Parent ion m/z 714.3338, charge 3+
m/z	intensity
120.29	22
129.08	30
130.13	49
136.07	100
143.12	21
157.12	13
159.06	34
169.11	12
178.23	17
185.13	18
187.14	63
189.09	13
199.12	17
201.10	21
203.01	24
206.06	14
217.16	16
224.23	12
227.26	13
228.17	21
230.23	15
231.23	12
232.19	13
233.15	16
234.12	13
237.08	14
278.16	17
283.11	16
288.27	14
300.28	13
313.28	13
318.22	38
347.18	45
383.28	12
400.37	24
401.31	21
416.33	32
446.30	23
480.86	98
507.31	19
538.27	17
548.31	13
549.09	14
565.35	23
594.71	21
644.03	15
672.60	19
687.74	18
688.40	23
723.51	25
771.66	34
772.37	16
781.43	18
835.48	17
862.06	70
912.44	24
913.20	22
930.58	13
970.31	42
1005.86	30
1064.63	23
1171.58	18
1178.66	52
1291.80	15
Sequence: MADTYNAWLDEGFARPGAR
Posterior probability: 99%
Modifications: none; Elemental formula: C94H137N27O29S; Calculated mass: 2139.9796 Da; Protein match: FMN-dependent monooxygenase (MSMEG_5920, A0R4Q8); Order not fixed by the main ion series: Y5-N6, A7-D10, G12-R15, P16-R19
Marked peaks:
120.29 imm F
136.07 imm Y
157.12 y1-H2O
159.06 imm W
185.13 b2-H2O
203.01 b2
228.17 y2-H2O
300.28 b3-H2O
318.22 b3
383.28 y4-NH3
400.37 y4
416.33 y8++
480.86 y9++
538.27 y10++ or y5-H2O
723.51 y13++
771.66 y14-H2O++
862.06 y15++
912.44 y16++
970.31 y17++
1005.86 y18++

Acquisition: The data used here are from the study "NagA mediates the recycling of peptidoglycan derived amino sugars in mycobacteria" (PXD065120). Sample: Mycolicibacterium smegmatis. Experimental condition: material: whole cells; medium: Middlebrook 7H9; time: mid-exponential phase (OD600 0.8); genotype: wild type. Enzymatic digestion was performed using trypsin. For these measurements the instrument was Orbitrap Fusion. Expect fragment mass errors of up to 0.5 m/z.